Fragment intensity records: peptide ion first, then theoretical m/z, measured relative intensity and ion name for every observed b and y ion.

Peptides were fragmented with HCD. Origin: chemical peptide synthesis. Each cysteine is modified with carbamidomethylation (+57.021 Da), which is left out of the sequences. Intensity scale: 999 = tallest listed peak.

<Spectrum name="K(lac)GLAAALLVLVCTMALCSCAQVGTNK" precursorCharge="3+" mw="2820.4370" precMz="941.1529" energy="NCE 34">
<x>131.081 147.113 181.605 258.145 261.156 371.229 442.266 513.303 584.340 697.424 717.389 810.508</x>
<RelativeIntensity>57 576 56 598 106 999 982 337 325 432 117 99</RelativeIntensity>
<annotation>"y2²⁺" "y1" "y3²⁺" "b2" "y2" "b3" "b4" "b5" "b6" "b7" "y7" "b8"</annotation>
</Spectrum>

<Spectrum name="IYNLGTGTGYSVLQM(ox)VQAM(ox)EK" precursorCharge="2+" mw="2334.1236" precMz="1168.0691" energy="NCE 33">
<x>277.155 391.198 423.191 494.228 622.286 721.355 996.449 1109.533 1295.633</x>
<RelativeIntensity>547 999 210 307 182 229 180 239 141</RelativeIntensity>
<annotation>"b2" "b3" "y3" "y4" "y5" "y6" "y8" "y9" "y11"</annotation>
</Spectrum>

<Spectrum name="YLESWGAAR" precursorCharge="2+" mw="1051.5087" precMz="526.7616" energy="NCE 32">
<x>175.119 246.156 277.155 317.193 324.167 374.215 406.197 560.294 647.326 776.369 878.404 889.453</x>
<RelativeIntensity>339 39 302 29 2 230 38 265 514 999 2 164</RelativeIntensity>
<annotation>"y1" "y2" "b2" "y3" "y6²⁺" "y4" "b3" "y5" "y6" "y7" "b8" "y8"</annotation>
</Spectrum>

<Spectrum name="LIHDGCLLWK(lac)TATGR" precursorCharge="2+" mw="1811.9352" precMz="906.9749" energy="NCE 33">
<x>175.119 232.140 333.188 364.234 404.225 479.261 505.273 536.283 705.389 891.468 1004.552 1117.636 1334.688</x>
<RelativeIntensity>645 130 179 635 351 187 400 78 538 999 632 343 199</RelativeIntensity>
<annotation>"y1" "y2" "y3" "b3" "y4" "b4" "y5" "b5" "y6" "y7" "y8" "y9" "y11"</annotation>
</Spectrum>

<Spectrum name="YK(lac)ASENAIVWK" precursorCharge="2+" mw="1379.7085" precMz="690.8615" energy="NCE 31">
<x>147.113 333.192 364.187 383.174 418.693 430.237 432.261 435.224 475.235 509.272 522.256 545.345 609.330 616.382 651.298 730.425 836.378 859.467 946.499 949.463 1017.536 1048.531 1217.652</x>
<RelativeIntensity>999 785 879 15 7 615 506 259 6 117 60 162 151 71 65 118 101 87 360 18 821 40 106</RelativeIntensity>
<annotation>"y1" "y2" "b2" "b6²⁺" "b7²⁺" "y7²⁺" "y3" "b3" "b8²⁺" "y9²⁺" "b4" "y4" "y10²⁺" "y5" "b5" "y6" "b7" "y7" "y8" "b8" "y9" "b9" "y10"</annotation>
</Spectrum>

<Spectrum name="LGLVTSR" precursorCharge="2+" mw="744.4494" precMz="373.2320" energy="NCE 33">
<x>171.113 175.119 262.151 284.197 363.199 462.267 575.351 632.373</x>
<RelativeIntensity>240 287 67 51 509 554 236 999</RelativeIntensity>
<annotation>"b2" "y1" "y2" "b3" "y3" "y4" "y5" "y6"</annotation>
</Spectrum>

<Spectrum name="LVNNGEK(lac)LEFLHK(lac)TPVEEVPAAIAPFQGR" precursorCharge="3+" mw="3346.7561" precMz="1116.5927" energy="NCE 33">
<x>175.119 213.160 232.140 327.203 338.182 360.199 441.246 498.267 507.267 514.288 604.320 627.310 675.357 788.441 827.426 833.944 841.449 859.478 884.467 930.516 932.994 941.507 982.528 1010.037 1027.568 1069.552 1111.571 1126.637 1140.113 1204.634 1255.679 1329.705 1361.234 1384.722 1425.755 1454.266 1466.764 1483.790 1494.789 1511.288 1568.309 1580.843 1617.843 1666.880 1681.891 1767.928 1882.007</x>
<RelativeIntensity>22 53 9 26 21 8 11 11 5 34 143 9 146 84 19 6 11 90 12 59 6 27 6 7 999 9 6 57 5 6 46 11 11 53 10 12 15 9 10 5 10 100 6 17 27 32 12</RelativeIntensity>
<annotation>"y1" "b2" "y2" "b3" "y6²⁺" "y3" "b4" "b5" "y4" "y10²⁺" "y5" "b6" "y6" "y7" "b7" "b13²⁺" "y16²⁺" "y8" "b14²⁺" "y9" "b15²⁺" "y17²⁺" "b16²⁺" "y18²⁺" "y10" "b9" "b18²⁺" "y11" "y20²⁺" "y21²⁺" "y12" "b11" "y23²⁺" "y13" "y24²⁺" "y25²⁺" "b12" "y14" "b26²⁺" "y26²⁺" "y27²⁺" "y15" "y28²⁺" "b13" "y16" "b14" "y17"</annotation>
</Spectrum>

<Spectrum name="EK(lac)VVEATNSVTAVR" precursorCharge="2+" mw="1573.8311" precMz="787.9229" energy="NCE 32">
<x>175.119 274.187 330.166 345.224 415.219 424.235 429.234 446.272 528.303 545.341 565.290 623.344 632.373 651.333 657.345 728.383 746.416 847.463 918.500 943.473 1047.543 1129.573 1146.611 1245.680 1400.727</x>
<RelativeIntensity>352 47 999 115 113 25 634 146 135 32 48 8 104 90 58 33 185 380 588 5 959 53 990 579 9</RelativeIntensity>
<annotation>"y1" "y2" "b2" "y3" "b7²⁺" "y8²⁺" "b3" "y4" "b4" "y5" "b10²⁺" "y12²⁺" "y6" "b12²⁺" "b5" "b6" "y7" "y8" "y9" "b8" "y10" "b10" "y11" "y12" "b13"</annotation>
</Spectrum>

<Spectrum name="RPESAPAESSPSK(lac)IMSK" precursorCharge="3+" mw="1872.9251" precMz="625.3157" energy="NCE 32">
<x>147.113 234.145 254.161 271.140 319.666 355.185 365.185 383.204 383.212 419.706 431.739 463.222 470.236 475.255 478.269 541.273 638.326 667.337 709.363 765.417 838.405 859.419 862.470 925.437 949.502 1012.469 1036.534 1165.577 1333.667</x>
<RelativeIntensity>250 152 65 116 265 168 98 97 97 108 614 53 80 74 121 702 15 3 585 135 295 27 999 94 225 113 131 72 9</RelativeIntensity>
<annotation>"y1" "y2" "b2" "b5²⁺" "b6²⁺" "b7²⁺" "y3" "b3" "y6²⁺" "b8²⁺" "y7²⁺" "b9²⁺" "b4" "y8²⁺" "y4" "b5" "b6" "y12²⁺" "b7" "y6" "b8" "y16²⁺" "y7" "b9" "y8" "b10" "y9" "y10" "y12"</annotation>
</Spectrum>

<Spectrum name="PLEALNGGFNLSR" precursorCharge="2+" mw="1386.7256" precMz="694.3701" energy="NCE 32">
<x>175.119 211.144 262.151 340.187 375.235 411.224 489.278 589.302 636.346 638.351 693.368 695.372 750.389 864.432 899.462 977.516 1013.505 1048.553 1126.589 1177.596 1290.680</x>
<RelativeIntensity>116 179 20 125 31 75 2 6 9 11 28 999 58 145 7 68 8 51 5 61 11</RelativeIntensity>
<annotation>"y1" "b2" "y2" "b3" "y3" "b4" "y4" "y11²⁺" "y5" "b6" "y6" "b7" "y7" "y8" "b9" "y9" "b10" "y10" "b11" "y11" "y12"</annotation>
</Spectrum>

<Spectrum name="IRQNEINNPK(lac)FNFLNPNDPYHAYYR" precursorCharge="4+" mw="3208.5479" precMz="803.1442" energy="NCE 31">
<x>175.119 256.651 338.182 398.251 485.233 491.757 501.246 512.294 540.283 542.746 557.263 572.283 599.767 640.341 641.337 648.294 705.315 709.342 711.006 743.357 754.421 761.857 780.057 781.371 819.385 835.392 868.464 872.405 892.413 900.973 965.947 969.458 982.506 1006.521 1063.542 1079.559 1084.485 1114.532 1279.675 1295.580 1406.659 1409.623 1436.694</x>
<RelativeIntensity>362 44 35 44 288 141 159 25 51 22 77 143 64 16 227 999 191 150 111 295 126 123 34 145 28 82 317 55 131 80 86 595 559 15 24 163 40 234 10 395 8 13 22</RelativeIntensity>
<annotation>"y1" "b4²⁺" "y2" "b3" "y7²⁺" "b8²⁺" "y3" "b4" "b9²⁺" "y8²⁺" "y13³⁺" "y4" "y9²⁺" "b10²⁺" "b5" "y10²⁺" "y11²⁺" "y5" "y16³⁺" "y17³⁺" "b6" "y12²⁺" "b19³⁺" "y18³⁺" "y19³⁺" "y13²⁺" "b7" "y6" "y14²⁺" "b14²⁺" "y15²⁺" "y7" "b8" "b16²⁺" "b17²⁺" "b9" "y8" "y17²⁺" "b10" "y10" "y22²⁺" "y11" "b23²⁺"</annotation>
</Spectrum>

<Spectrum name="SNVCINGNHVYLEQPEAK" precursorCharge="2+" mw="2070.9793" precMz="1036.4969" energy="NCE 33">
<x>147.113 202.082 218.150 301.151 347.193 444.245 461.181 572.304 574.265 701.346 814.430 886.425 935.959 977.494 996.432 1076.562 1095.500 1213.621 1258.563 1327.664 1371.647 1384.686 1498.729 1500.690 1628.749 1771.843</x>
<RelativeIntensity>143 608 484 404 59 999 257 77 79 132 193 77 51 283 269 149 253 124 153 42 120 127 175 186 196 45</RelativeIntensity>
<annotation>"y1" "b2" "y2" "b3" "y3" "y4" "b4" "y5" "b5" "y6" "y7" "y15²⁺" "y16²⁺" "y8" "b9" "y9" "b10" "y10" "b11" "y11" "b12" "y12" "y13" "b13" "b14" "y15"</annotation>
</Spectrum>